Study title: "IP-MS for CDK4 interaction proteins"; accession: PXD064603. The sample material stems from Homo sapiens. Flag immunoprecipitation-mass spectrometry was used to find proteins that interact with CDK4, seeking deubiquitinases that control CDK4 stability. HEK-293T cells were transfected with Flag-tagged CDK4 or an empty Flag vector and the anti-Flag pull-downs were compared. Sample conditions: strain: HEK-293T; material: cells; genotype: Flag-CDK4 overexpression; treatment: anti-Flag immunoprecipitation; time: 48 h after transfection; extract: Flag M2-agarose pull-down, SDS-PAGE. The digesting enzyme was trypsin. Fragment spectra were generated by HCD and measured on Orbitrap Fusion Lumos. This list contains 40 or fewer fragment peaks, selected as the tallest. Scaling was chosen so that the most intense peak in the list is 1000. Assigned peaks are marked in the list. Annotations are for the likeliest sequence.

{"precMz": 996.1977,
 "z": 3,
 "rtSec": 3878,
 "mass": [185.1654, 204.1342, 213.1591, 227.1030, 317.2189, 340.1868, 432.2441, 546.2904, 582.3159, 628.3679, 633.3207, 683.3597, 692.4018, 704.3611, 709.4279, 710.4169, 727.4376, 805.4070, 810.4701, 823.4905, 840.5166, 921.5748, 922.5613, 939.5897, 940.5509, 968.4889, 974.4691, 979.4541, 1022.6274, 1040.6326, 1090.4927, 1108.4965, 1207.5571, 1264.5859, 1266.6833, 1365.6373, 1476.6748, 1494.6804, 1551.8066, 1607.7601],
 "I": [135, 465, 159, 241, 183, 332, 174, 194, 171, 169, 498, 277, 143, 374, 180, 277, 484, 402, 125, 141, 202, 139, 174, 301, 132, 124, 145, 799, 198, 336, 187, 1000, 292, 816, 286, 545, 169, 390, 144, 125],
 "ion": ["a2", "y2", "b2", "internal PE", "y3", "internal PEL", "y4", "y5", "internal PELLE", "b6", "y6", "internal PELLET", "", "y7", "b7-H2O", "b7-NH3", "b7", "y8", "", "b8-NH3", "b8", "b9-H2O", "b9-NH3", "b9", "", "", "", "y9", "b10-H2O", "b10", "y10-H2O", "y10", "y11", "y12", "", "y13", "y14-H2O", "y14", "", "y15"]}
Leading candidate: VLSTLNVLVTPELLETGVEC(+71.04)TASNDLGK
Reliability: 90%
Runners-up: n/a
Mods: propionamide on C20; Molecular formula: C129H220N32O46S; Calculated mass: 2985.5580 Da; Precursor error: +4.4 ppm; Share of listed intensity explained: 91%; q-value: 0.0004; Protein: Cell surface glycoprotein MUC18 (MCAM, P43121); Species: Homo sapiens; Residues whose order the peaks leave open: V1-L2, S3-N6, P11-L13, G27-K28